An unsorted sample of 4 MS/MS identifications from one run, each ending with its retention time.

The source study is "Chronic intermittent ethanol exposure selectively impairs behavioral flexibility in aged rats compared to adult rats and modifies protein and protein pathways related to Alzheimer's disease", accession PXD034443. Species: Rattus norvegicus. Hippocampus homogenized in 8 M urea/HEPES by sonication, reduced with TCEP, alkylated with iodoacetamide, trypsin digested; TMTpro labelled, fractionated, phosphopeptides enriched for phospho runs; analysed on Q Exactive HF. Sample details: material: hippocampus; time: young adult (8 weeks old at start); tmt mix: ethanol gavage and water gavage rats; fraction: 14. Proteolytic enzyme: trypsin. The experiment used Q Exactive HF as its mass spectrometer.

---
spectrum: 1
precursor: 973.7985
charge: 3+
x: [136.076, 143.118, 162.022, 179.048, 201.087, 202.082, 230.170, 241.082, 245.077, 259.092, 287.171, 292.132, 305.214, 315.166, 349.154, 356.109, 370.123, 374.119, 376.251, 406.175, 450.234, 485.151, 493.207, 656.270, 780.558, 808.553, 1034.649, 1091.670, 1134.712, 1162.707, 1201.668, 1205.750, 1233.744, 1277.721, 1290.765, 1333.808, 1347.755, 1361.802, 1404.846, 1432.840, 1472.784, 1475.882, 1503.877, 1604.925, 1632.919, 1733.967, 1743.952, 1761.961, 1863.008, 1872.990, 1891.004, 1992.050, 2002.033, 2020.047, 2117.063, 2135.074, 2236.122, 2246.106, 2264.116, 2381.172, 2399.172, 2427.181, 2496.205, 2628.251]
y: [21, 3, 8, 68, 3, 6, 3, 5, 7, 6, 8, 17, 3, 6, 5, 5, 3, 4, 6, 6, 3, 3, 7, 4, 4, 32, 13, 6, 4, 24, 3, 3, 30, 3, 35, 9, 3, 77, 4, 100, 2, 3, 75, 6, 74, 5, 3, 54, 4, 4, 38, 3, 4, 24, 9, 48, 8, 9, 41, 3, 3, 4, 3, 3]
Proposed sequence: (+304.21)-AK(+304.21)PEGAAGAAAEEEEDEYSGGLC(+57.02) (confidence 99%)
Labelled peaks:
179.048: y1
292.132: y2
349.154: y3
406.175: y4
493.207: y5
656.270: y6
376.251: b1
808.553: b2
1034.649: b4
1091.670: b5
1162.707: b6
1233.744: b7
1290.765: b8
1361.802: b9
1432.840: b10
1503.877: b11
1632.919: b12
1761.961: b13
1891.004: b14
2020.047: b15
2135.074: b16
2264.116: b17
2427.181: b18
2628.251: b21
1743.952: b13-H2O
1872.990: b14-H2O
2002.033: b15-H2O
2117.063: b16-H2O
2246.106: b17-H2O
2496.205: b19-H2O
780.558: a2
1134.712: a6
1205.750: a7
1333.808: a9
1404.846: a10
1475.882: a11
1604.925: a12
1733.967: a13
1863.008: a14
1992.050: a15
2236.122: a17
2399.172: a18
201.087: internal AE
202.082: internal SGG
241.082: internal EE-H2O
245.077: internal ED
259.092: internal EE
315.166: internal SGGL
356.109: internal EED-H2O
374.119: internal EED
136.076: imm Y
305.214: whole tag
Elution time: 58.6 minutes

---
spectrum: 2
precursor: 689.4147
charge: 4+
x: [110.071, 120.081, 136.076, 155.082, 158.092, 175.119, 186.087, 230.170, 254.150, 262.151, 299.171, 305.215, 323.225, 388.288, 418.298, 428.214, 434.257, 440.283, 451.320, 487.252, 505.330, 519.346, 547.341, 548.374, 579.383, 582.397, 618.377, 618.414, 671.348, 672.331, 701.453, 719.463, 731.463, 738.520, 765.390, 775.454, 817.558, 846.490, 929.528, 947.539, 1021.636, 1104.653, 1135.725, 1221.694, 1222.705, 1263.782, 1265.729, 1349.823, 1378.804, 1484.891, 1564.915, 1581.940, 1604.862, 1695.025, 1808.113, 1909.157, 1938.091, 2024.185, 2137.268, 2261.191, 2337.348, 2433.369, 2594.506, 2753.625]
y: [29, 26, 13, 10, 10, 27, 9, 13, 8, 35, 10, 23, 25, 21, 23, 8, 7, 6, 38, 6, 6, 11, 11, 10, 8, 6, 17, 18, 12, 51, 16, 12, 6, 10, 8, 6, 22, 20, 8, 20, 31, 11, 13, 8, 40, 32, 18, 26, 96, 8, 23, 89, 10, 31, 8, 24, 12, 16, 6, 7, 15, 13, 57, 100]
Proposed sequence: (+304.21)-LEALDTILPPTRPTDK(+304.21)PLR (confidence 99%)
Labelled peaks:
175.119: y1
817.558: y4
1484.891: y10
1581.940: y11
1695.025: y12
1808.113: y13
1909.157: y14
2024.185: y15
2137.268: y16
1104.653: y17++
2337.348: y18
418.298: b1
547.341: b2
618.377: b3
731.463: b4
846.490: b5
947.539: b6
1938.091: b15
158.092: y1-NH3
1564.915: y11-NH3
929.528: b6-H2O
519.346: a2
305.215: whole tag
Elution time: 76.0 minutes

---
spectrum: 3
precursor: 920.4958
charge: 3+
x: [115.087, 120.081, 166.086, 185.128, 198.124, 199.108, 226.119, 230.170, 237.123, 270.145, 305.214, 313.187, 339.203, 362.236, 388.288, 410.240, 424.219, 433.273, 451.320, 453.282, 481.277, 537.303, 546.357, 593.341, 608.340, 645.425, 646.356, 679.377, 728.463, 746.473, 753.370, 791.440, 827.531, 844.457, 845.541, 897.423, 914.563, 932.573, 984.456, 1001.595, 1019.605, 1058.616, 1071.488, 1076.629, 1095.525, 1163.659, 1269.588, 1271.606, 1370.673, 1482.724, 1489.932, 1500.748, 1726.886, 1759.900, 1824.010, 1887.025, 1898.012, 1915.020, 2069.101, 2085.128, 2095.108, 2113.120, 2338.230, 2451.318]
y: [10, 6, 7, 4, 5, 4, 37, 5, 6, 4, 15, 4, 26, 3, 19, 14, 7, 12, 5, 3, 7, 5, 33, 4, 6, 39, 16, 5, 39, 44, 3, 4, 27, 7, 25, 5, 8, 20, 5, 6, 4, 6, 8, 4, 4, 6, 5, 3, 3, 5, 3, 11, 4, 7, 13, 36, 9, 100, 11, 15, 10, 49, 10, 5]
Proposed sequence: (+304.21)-GAIVTVSSGSC(+57.02)C(+57.02)K(+304.21)PTPQLAAF (confidence 99%)
Labelled peaks:
166.086: y1
237.123: y2
646.356: y6
844.457: y8
362.236: b1
433.273: b2
546.357: b3
645.425: b4
746.473: b5
845.541: b6
932.573: b7
1019.605: b8
1076.629: b9
1163.659: b10
728.463: b5-H2O
827.531: b6-H2O
914.563: b7-H2O
1001.595: b8-H2O
1058.616: b9-H2O
1898.012: b13-H2O
313.187: internal QLA
339.203: internal PQL
410.240: internal PQLA
424.219: internal PTPQ
481.277: internal PQLAA
537.303: internal PTPQL
608.340: internal PTPQLA
753.370: internal C(+57.02)C(+57.02)K(+304.21)
791.440: internal C(+57.02)K(+304.21)PT
120.081: imm F
305.214: whole tag
Elution time: 81.4 minutes

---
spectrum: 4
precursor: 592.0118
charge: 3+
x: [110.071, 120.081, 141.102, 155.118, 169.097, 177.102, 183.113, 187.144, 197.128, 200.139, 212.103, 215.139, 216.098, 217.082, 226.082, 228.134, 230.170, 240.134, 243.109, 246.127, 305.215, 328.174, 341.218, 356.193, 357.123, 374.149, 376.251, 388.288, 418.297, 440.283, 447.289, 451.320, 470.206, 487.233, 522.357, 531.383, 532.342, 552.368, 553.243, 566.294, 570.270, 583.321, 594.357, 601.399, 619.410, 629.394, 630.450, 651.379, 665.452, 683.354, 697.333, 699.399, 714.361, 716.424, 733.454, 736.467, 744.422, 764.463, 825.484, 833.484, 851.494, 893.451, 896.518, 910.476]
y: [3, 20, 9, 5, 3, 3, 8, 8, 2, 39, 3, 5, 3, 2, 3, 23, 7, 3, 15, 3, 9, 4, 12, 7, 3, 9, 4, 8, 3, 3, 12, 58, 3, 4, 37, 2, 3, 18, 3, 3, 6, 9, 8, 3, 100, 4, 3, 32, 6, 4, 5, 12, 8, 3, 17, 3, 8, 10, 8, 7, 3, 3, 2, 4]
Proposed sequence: NLINQMLTINPAK(+304.21) (confidence 99%)
Labelled peaks:
451.320: y1
522.357: y2
619.410: y3
733.454: y4
228.134: b2
341.218: b3
583.321: b5
714.361: b6
601.399: y3-H2O
716.424: y4-NH3
651.379: y9-H2O++
566.294: b5-NH3
697.333: b6-NH3
910.476: b8-H2O
200.139: a2
141.102: internal PA-CO
169.097: internal PA
187.144: internal LT-CO
197.128: internal LT-H2O
212.103: internal NP
215.139: internal LT
243.109: internal NQ
356.193: internal INQ
374.149: internal NQM
487.233: internal INQM
305.215: whole tag
Elution time: 84.3 minutes